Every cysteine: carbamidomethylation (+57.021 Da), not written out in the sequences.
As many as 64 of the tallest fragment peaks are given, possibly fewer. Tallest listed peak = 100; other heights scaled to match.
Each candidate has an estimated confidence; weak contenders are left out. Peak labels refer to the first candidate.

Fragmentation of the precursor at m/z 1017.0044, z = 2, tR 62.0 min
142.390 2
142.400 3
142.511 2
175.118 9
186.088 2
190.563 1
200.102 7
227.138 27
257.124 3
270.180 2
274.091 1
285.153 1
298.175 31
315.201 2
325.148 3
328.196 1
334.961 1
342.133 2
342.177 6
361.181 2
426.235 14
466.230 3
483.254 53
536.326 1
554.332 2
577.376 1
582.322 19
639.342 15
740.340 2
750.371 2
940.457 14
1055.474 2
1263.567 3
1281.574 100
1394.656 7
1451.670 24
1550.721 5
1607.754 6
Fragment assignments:
175.118  y1+ +R
361.181  y3+ +AD
740.340  y6+ +FTM
940.457  y8+ +SI
1055.474  y9+ +D
1281.574  y11+ +PE
1394.656  y12+ +I
1451.670  y13+ +G
1607.754  y15+ +GV
227.138  b2+ +[Formyl]-VV
298.175  b3+ +A
426.235  b4+ +Q
483.254  b5+ +G
582.322  b6+ +V
639.342  b7+ +G
1263.567  y11-H2O+
466.230  b5-NH3+
270.180  a3+
554.332  a6+
186.088  internal QG
200.102  internal AQ
257.124  internal AQG
285.153  internal QGV
342.177  internal QGVG
Hits: {"[Formyl]-VVAQGVGIPEDSIFTMADR": "90%"}
Formula: C88H141N23O30S
Bond coverage: 12 of 18
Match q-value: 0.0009
Protein: Protein AMBP (AMBP, P02760)
Position in protein: 167-185
Species: Homo sapiens
Order not fixed by the main ion series: V1-V2, P9-E10, S12-I13, F14-M16, A17-D18

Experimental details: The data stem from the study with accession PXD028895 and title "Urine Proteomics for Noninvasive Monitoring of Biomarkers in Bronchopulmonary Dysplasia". Organism of origin: Homo sapiens. Recorded for this sample: material: urine; time: within 72 hours of birth; extract: MStern Blotting tryptic digest. Peptides were produced with trypsin as the protease. Spectra from Q Exactive, fragmentation method HCD.